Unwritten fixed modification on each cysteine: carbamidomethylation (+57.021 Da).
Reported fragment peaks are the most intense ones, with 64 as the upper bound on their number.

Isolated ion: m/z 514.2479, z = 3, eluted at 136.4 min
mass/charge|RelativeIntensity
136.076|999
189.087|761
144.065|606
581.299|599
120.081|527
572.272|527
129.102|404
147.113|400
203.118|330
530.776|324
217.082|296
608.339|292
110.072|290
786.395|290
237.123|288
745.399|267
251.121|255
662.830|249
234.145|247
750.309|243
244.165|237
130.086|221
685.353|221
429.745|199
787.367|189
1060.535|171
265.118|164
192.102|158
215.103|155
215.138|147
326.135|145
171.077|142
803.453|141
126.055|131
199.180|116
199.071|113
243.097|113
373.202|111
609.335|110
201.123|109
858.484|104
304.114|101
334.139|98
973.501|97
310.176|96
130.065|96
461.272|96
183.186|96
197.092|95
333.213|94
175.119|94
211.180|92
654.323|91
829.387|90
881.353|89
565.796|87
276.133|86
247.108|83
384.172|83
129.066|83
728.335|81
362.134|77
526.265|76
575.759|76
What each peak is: imm Y = 136.076, a2 = 189.087, y10++ = 581.299, imm F = 120.081, y1-H2O = 129.102, y1 = 147.113, y9++ = 530.776, b2 = 217.082, y5 = 608.339, imm H = 110.072, int TY-CO = 237.123, y6 = 745.399, y11++ = 662.830, y2 = 234.145, y1-NH3 = 130.086, y7++ = 429.745, y9 = 1060.535, int TY = 265.118, b2-H2O = 199.071, y6++ = 373.202, y7 = 858.484, int TSD = 304.114, y4 = 461.272, y3 = 333.213, y11-NH3++ = 654.323, int FQ = 276.133, int TY-H2O = 247.108, b3-H2O = 362.134
Leading candidate: DTYTSDLHFQVSK [near certain, 99%]
Modified residues: none; Monoisotopic mass: 1539.7205 Da; Matched intensity: 57%; Cleavages seen: 10 of 12; Observed mass: 1539.722 Da; Residues whose order the peaks leave open: D1-T2, S5-D6

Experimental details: Species: Homo sapiens. Sample details: material: peripheral blood mononuclear cell nuclear extract; treatment: none (nuclear proteome); extract: nuclear extract, FASP digest; method: label-free, SAX fractionation; fraction: SAX pH 8. The peptide ions were fragmented by HCD.